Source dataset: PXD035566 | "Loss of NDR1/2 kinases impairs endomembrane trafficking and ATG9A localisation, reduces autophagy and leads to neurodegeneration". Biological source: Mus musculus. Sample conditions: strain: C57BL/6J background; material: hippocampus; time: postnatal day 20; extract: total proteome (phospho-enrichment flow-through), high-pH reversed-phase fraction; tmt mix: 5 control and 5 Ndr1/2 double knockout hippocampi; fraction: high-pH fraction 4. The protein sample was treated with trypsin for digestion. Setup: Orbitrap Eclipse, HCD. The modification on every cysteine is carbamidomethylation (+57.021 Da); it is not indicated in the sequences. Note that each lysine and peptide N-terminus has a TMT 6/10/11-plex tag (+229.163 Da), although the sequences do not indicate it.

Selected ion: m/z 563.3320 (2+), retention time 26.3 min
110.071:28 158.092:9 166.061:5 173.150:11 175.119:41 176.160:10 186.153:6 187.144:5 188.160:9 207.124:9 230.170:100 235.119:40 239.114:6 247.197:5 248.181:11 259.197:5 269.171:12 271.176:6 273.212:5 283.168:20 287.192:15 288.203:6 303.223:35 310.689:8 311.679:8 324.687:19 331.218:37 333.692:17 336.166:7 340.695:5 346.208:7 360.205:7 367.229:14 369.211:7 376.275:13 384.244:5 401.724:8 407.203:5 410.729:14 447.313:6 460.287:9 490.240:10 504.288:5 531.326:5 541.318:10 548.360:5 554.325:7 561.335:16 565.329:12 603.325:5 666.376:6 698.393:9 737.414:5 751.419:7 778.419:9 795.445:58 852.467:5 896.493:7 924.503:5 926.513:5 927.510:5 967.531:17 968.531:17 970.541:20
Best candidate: TPHTATLR (firm)
Modifications: only the fixed ones; Formula: C46[13C]4H85N14[15N]O14; Calculated monoisotopic mass: 1124.6505 Da; Error: -0.9 ppm; From protein: Glycine--tRNA ligase (Gars1, Q9CZD3); Residues: 670-677
Fragment annotation:
110.071 28 H immonium
158.092 9 y1-NH3
166.061 5 unassigned
173.150 11 unassigned
175.119 41 y1
176.160 10 unassigned
186.153 6 unassigned
187.144 5 unassigned
188.160 9 unassigned
207.124 9 int(PH-CO)
230.170 100 whole tag
235.119 40 int(PH)
239.114 6 int(HT)
247.197 5 unassigned
248.181 11 unassigned
259.197 5 unassigned
269.171 12 unassigned
271.176 6 y2-NH3
273.212 5 unassigned
283.168 20 unassigned
287.192 15 unassigned
288.203 6 y2
303.223 35 a1
310.689 8 unassigned
311.679 8 unassigned
324.687 19 b4-H2O 2+
331.218 37 b1
333.692 17 b4 2+
336.166 7 int(PHT)
340.695 5 y6-H2O 2+
346.208 7 unassigned
360.205 7 b5-H2O 2+
367.229 14 unassigned
369.211 7 b5 2+
376.275 13 unassigned
384.244 5 unassigned
401.724 8 unassigned
407.203 5 int(PHTA)
410.729 14 b6-H2O 2+
447.313 6 unassigned
460.287 9 y4
490.240 10 unassigned
504.288 5 unassigned
531.326 5 unassigned
541.318 10 unassigned
548.360 5 unassigned
554.325 7 precursor-H2O 2+
561.335 16 y5
565.329 12 b3
603.325 5 unassigned
666.376 6 b4
698.393 9 y6
737.414 5 b5
751.419 7 unassigned
778.419 9 y7-NH3
795.445 58 y7
852.467 5 unassigned
896.493 7 unassigned
924.503 5 unassigned
926.513 5 unassigned
927.510 5 unassigned
967.531 17 unassigned
968.531 17 unassigned
970.541 20 unassigned